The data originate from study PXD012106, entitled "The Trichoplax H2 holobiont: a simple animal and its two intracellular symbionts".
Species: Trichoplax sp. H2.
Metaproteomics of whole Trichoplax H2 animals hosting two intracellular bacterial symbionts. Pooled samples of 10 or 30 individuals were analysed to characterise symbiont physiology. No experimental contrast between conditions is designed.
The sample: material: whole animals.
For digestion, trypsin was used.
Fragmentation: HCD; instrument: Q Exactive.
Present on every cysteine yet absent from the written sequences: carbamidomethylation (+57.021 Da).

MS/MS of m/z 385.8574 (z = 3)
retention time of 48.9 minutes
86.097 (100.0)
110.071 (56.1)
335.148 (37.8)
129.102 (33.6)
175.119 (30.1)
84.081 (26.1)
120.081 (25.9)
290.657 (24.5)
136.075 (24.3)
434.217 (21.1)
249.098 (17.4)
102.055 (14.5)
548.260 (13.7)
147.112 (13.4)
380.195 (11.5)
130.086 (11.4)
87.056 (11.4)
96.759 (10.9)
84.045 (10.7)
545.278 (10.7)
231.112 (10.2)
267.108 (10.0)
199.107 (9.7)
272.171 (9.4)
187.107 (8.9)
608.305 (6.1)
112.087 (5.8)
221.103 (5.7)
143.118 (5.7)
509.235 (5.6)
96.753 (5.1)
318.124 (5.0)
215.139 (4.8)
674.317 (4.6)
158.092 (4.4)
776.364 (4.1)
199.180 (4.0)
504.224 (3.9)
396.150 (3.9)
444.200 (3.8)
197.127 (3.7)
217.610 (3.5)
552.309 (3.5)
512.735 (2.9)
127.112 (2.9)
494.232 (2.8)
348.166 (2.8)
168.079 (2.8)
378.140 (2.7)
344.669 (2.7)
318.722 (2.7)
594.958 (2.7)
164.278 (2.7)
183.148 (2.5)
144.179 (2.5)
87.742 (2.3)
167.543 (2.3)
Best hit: LEHEVNVCR
Est. probability: 0.99
Modified residues: only the fixed ones
Explained intensity: 57%
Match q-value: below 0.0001
From protein: HECT-type E3 ubiquitin transferase (TRIADDRAFT_37508, B3RUL4)
Observed mass: 1154.550 Da
Ion assignments:
86.097 (100.0) Imm-L/I
110.071 (56.1) Imm-H
335.148 (37.8) y2
129.102 (33.6) ?
175.119 (30.1) y1
84.081 (26.1) ?
120.081 (25.9) ?
290.657 (24.5) ?
136.075 (24.3) ?
434.217 (21.1) y3
249.098 (17.4) EH-H2O internal
102.055 (14.5) Imm-E
548.260 (13.7) y4
147.112 (13.4) ?
380.195 (11.5) b3
130.086 (11.4) ?
87.056 (11.4) Imm-N
96.759 (10.9) ?
84.045 (10.7) Imm-E-H2O
545.278 (10.7) ?
231.112 (10.2) ?
267.108 (10.0) EH internal
199.107 (9.7) ?
272.171 (9.4) ?
187.107 (8.9) ?
608.305 (6.1) b5
112.087 (5.8) Imm-R-NH3
221.103 (5.7) ?
143.118 (5.7) ?
509.235 (5.6) b4
96.753 (5.1) ?
318.124 (5.0) y2-NH3
215.139 (4.8) a2
674.317 (4.6) ?
158.092 (4.4) y1-NH3
776.364 (4.1) y6
199.180 (4.0) ?
504.224 (3.9) ?
396.150 (3.9) EHE internal
444.200 (3.8) ?
197.127 (3.7) ?
217.610 (3.5) y3(2+)
552.309 (3.5) ?
512.735 (2.9) y8-H2O(2+)
127.112 (2.9) ?
494.232 (2.8) ?
348.166 (2.8) ?
168.079 (2.8) y2(2+)
378.140 (2.7) EHE-H2O internal
344.669 (2.7) ?
318.722 (2.7) ?
594.958 (2.7) ?
164.278 (2.7) ?
183.148 (2.5) ?
144.179 (2.5) ?
87.742 (2.3) ?
167.543 (2.3) ?